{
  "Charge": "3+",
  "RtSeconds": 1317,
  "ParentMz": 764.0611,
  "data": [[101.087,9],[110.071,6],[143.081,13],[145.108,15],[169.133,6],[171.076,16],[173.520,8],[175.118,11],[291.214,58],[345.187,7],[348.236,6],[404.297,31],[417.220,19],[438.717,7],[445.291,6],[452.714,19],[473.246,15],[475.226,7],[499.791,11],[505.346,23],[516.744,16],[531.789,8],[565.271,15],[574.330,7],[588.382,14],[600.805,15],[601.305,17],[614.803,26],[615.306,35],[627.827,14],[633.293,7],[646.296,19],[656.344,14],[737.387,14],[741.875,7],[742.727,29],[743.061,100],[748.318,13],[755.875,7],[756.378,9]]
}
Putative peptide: [iTRAQ4plex]-SGQSEDRQPVPGQQM[Oxidation]TLK[iTRAQ4plex], 99%
Modifications: an iTRAQ 4-plex tag on the N-terminus, oxidation on M15 and an iTRAQ 4-plex tag on K18 | Calculated mass: 2289.1627 Da | Error: -0.5 ppm | Explained intensity: 52% | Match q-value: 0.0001 | Residues the ladder does not order: S1-Q3, S4-E5, P11-Q13, Q14-M15
Fragment assignments:
145.108 → intact tag
291.214 → y1
404.297 → y2
417.220 → b3
452.714 → b7^2+
499.791 → y8-CH4SO^2+
505.346 → y3
516.744 → b8^2+
531.789 → y8^2+
565.271 → b9^2+
588.382 → y4-CH4SO
614.803 → b10^2+
615.306 → b10^2+ isotope
633.293 → b5
742.727 → p-CH4SO^3+
748.318 → b6
755.875 → b13^2+
756.378 → b13^2+ isotope

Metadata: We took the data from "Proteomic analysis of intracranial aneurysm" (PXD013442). Taxon: Homo sapiens. Recorded for this sample: material: brain vessel tissue; groups in itraq mix: control and three intracranial aneurysm subgroups (pooled). Proteolysis was carried out with trypsin. Spectra were acquired by HCD fragmentation; the instrument was LTQ Orbitrap.